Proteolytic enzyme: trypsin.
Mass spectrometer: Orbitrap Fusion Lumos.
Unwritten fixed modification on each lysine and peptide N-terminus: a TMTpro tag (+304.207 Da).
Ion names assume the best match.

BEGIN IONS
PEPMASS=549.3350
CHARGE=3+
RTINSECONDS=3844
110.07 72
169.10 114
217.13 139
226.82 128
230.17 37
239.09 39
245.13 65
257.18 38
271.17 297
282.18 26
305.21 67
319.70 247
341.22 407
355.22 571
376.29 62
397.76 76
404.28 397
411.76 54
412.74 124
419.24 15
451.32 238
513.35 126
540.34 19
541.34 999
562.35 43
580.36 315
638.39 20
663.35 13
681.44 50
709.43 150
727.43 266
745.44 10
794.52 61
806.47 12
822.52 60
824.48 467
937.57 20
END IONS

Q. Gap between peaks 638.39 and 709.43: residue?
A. Observed 71.04, residue mass 71.04, matched to alanine (A).

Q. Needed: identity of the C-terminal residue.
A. K = lysine.

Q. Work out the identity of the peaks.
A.
| m/z | ion |
|---|---|
| 110.07 | imm. H |
| 169.10 | int(PA) |
| 217.13 | int(PF-CO) |
| 245.13 | int(PF) |
| 271.17 | b2²⁺ |
| 282.18 | int(PAI) |
| 305.21 | tag ion |
| 319.70 | b3²⁺ |
| 355.22 | b4²⁺ |
| 376.29 | a1 |
| 404.28 | b1 |
| 411.76 | b5²⁺ |
| 412.74 | y4²⁺ |
| 419.24 | int(HPAI) |
| 451.32 | y1 |
| 513.35 | a2 |
| 541.34 | b2 |
| 562.35 | y2-H2O |
| 580.36 | y2 |
| 638.39 | b3 |
| 681.44 | a4 |
| 709.43 | b4 |
| 727.43 | y3 |
| 794.52 | a5 |
| 806.47 | y4-H2O |
| 822.52 | b5 |
| 824.48 | y4 |
| 937.57 | y5 |

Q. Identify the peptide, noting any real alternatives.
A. VHPAIPFEK
How sure: firm, 99%